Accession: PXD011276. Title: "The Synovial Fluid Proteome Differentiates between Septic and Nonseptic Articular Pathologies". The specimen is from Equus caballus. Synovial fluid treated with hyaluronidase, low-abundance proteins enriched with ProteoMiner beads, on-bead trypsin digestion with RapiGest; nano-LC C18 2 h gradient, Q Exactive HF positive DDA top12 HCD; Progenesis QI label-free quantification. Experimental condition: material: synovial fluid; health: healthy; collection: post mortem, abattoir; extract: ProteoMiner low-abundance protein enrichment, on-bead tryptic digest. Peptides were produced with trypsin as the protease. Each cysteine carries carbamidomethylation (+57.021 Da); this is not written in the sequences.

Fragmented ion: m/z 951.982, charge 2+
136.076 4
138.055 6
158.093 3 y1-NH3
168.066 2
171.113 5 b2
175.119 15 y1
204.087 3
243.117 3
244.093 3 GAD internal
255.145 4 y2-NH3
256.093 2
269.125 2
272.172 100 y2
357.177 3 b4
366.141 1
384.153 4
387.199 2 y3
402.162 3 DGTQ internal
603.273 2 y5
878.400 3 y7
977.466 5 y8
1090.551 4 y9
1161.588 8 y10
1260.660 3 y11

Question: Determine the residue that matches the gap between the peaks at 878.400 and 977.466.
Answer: The residue matching the gap of 99.066 is valine (V), residue mass 99.068.

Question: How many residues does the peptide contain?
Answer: 18 residues in total.

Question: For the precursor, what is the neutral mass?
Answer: Neutral mass: 1901.949 Da; formula: (m/z − 1.00728) × 2.

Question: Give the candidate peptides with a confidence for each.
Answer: IGADGTQVAIVQFTDDPR, near certain, 99%

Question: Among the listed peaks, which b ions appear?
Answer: b2 and b4.

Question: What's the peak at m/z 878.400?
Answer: m/z 878.400: y7, the last 7 residues (QFTDDPR), charge 1+.

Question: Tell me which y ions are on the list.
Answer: y1, y2, y3, y5, y7, y8, y9, y10 and y11.